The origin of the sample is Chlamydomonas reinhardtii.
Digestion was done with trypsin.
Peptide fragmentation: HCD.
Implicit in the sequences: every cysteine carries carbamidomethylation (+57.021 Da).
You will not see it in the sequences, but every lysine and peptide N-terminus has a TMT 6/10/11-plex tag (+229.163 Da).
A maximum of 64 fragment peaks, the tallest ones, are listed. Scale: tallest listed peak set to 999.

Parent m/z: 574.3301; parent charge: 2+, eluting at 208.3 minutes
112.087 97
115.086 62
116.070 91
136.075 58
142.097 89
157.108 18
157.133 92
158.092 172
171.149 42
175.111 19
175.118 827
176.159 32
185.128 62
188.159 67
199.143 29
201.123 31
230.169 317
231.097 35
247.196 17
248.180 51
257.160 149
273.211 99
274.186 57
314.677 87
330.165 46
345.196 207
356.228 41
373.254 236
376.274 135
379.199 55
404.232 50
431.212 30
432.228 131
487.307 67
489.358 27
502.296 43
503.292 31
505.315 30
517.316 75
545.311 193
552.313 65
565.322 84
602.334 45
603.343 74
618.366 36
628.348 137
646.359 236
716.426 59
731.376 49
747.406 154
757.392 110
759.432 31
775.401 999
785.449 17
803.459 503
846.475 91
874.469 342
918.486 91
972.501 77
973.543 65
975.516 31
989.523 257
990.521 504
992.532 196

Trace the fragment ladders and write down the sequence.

The precursor, m/z 574.3301 with charge state 2+, has neutral mass 1146.646 Da.

The y ladder begins at 19.018 (water plus a proton) and is read from the C-terminus:
y1 175.118: +156.100 = R
y2 274.186: +99.068 = V
y3 373.254: +99.068 = V
y4 502.296: +129.042 = E
y5 603.343: +101.047 = T
y6 716.426: +113.083 = L/I
y7 803.459: +87.033 = S
Step from the final y ion to the whole peptide (MH+): 344.19 = D with the terminal +229.16

b series (read from the N-terminus; start 1.007, a proton):
b1 345.196: +344.189 = D with the terminal +229.16
b2 432.228: +87.032 = S
b3 545.311: +113.083 = L/I
b4 646.359: +101.048 = T
b5 775.401: +129.042 = E
b6 874.469: +99.068 = V
b7 973.543: +99.074 = V
What is left from the last b ion to MH+ less water: 156.10 = R

So the match is DSLTEVVR, and its mass works out to 1146.645 Da. The ladders do not distinguish L from I.

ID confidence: confident, 99%
Peak labels: 175.118 = y1+ | 274.186 = y2+ | 373.254 = y3+ | 502.296 = y4+ | 603.343 = y5+ | 716.426 = y6+ | 803.459 = y7+ | 345.196 = b1+ | 432.228 = b2+ | 545.311 = b3+ | 646.359 = b4+ | 775.401 = b5+ | 874.469 = b6+ | 973.543 = b7+ | 157.108 = y1-H2O+ | 158.092 = y1-NH3+ | 257.160 = y2-NH3+ | 356.228 = y3-NH3+ | 785.449 = y7-H2O+ | 628.348 = b4-H2O+ | 757.392 = b5-H2O+ | 404.232 = a2+ | 517.316 = a3+ | 618.366 = a4+ | 747.406 = a5+ | 846.475 = a6+ | 565.322 = precursor-H2O++ | 171.149 = int. VV-CO | 199.143 = int. VV | 201.123 = int. SL | 231.097 = int. TE | 330.165 = int. TEV | 431.212 = int. SLTE | 112.087 = imm. R-NH3 | 230.169 = intact tag